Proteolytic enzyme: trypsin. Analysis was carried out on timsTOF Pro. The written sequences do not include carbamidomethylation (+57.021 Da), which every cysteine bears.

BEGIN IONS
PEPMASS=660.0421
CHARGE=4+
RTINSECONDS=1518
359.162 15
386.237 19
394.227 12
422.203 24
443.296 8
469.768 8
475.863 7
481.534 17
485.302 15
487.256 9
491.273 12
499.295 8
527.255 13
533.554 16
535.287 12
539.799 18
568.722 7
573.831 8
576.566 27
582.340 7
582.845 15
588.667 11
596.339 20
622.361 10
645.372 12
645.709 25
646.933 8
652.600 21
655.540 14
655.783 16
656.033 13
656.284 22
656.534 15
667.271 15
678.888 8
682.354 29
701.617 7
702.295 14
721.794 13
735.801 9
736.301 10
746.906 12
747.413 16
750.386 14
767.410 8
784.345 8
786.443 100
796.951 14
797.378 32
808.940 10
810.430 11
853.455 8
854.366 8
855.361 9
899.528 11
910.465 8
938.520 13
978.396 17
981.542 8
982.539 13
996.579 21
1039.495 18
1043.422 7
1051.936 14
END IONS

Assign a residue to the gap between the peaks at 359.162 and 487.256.
Delta = 128.094; match: lysine (K) (residue mass 128.095).

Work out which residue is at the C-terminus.
K = lysine.

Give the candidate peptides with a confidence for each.
1. RSDKGEEQCQDHQELDFISGMK [0.99]

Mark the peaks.
mz,ion
359.16,b3
422.20,y4
487.26,b4
527.26,b5-17
533.55,b13^3
535.29,y5
576.57,b14^3
652.60,b16^3
655.54,parent-18^4
655.78,parent-17^4
656.03,parent-17^4 13C
656.28,b6-17
667.27,b11^2
682.35,y6
701.62,b17^3
735.80,b12^2
736.30,b12^2 13C
784.35,b7-18
797.38,y7
854.37,y14^2
910.47,y8
978.40,b16^2
1039.50,y9
1043.42,b17-17^2
1051.94,b17^2

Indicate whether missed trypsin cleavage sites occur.
2, on the C-terminal side of R1 and K4.

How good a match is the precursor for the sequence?
The calculated value is m/z 660.0472, and the resulting error is -7.7 ppm.

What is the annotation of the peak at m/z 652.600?
m/z 652.600 is due to b16^3, that is, the first 16 residues (RSDKGEEQCQDHQELD), charge 3+.

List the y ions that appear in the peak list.
y4, y5, y6, y7, y8, y9 and y14.